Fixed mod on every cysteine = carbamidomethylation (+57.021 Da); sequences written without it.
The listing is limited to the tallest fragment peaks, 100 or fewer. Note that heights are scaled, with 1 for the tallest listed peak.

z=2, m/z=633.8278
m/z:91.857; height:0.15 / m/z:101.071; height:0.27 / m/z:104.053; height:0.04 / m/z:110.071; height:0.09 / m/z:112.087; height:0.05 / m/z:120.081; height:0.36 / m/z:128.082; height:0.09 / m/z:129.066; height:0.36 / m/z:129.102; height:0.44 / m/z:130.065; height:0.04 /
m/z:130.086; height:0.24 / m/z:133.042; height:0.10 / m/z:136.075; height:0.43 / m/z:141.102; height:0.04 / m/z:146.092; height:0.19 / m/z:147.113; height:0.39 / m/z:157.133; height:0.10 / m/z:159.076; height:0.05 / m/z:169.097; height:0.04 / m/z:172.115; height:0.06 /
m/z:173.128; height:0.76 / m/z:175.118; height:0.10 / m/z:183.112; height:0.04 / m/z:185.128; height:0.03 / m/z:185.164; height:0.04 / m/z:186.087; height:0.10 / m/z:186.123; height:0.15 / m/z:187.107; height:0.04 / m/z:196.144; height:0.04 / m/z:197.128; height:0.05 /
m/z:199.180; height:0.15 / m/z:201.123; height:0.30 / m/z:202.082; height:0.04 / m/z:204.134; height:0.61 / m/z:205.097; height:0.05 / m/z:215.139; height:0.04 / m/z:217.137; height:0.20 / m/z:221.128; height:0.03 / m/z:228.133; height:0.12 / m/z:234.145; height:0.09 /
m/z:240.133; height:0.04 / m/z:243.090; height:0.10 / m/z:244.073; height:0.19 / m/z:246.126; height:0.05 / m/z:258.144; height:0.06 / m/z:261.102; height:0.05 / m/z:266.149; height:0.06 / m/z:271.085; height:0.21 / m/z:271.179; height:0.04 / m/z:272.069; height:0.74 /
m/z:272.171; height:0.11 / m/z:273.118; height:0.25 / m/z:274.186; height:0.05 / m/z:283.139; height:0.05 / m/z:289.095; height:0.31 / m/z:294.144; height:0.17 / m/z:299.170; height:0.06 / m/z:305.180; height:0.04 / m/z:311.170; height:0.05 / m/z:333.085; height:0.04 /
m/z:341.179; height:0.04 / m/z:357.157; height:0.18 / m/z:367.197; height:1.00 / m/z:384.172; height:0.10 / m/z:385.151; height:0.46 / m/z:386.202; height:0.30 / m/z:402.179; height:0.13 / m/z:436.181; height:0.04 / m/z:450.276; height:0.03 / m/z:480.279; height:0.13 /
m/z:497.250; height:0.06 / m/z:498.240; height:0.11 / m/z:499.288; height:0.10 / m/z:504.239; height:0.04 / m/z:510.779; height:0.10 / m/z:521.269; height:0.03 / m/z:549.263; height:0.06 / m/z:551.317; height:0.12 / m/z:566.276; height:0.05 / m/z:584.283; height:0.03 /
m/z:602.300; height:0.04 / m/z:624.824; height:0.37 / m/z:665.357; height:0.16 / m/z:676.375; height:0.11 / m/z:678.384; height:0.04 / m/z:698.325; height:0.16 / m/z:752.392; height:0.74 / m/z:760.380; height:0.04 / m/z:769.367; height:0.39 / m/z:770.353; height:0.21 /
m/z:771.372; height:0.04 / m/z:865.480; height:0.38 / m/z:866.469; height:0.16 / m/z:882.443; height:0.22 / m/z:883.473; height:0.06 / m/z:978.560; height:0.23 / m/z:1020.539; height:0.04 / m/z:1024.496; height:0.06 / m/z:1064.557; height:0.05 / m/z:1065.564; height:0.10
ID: QCLISNAIYGK [0.99]
Elemental formula: C55H91N15O17S
Calculated mass: 1265.6438 Da
Error: -2.2 ppm
Explained intensity: 69%
Backbone bonds with an ion: 9 of 10
Protein match: Proteasome component ECM29 (ECM29, P38737)
Residues: 624-634
Observed mass: 1265.641 Da
Stretches of unproven order: Q1-C2
Explained peaks:
147.113  y1 +K
204.134  y2 +G
367.197  y3 +Y
480.279  y4 +I
551.317  y5 +A
665.357  y6 +N
752.392  y7 +S
865.480  y8 +I
978.560  y9 +L
289.095  b2 +QC
402.179  b3 +L
602.300  b5 +IS
129.102  y1-H2O
130.086  y1-NH3
186.123  y2-H2O
187.107  y2-NH3
271.085  b2-H2O
272.069  b2-NH3
384.172  b3-H2O
385.151  b3-NH3
497.250  b4-H2O
498.240  b4-NH3
584.283  b5-H2O
698.325  b6-H2O
769.367  b7-H2O
770.353  b7-NH3
882.443  b8-H2O
101.071  a1
261.102  a2
624.824  p-H2O^2
157.133  internal AI-CO
173.128  internal IS-CO
183.112  internal IS-H2O
185.128  internal AI
186.087  internal NA
201.123  internal IS
202.082  internal SN
273.118  internal SNA
299.170  internal NAI
386.202  internal ISNA
133.042  imm C(cam)
136.075  imm Y

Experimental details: Origin (species): Saccharomyces cerevisiae. The sample was digested using trypsin. The instrument was Q Exactive, and the fragmentation method was HCD.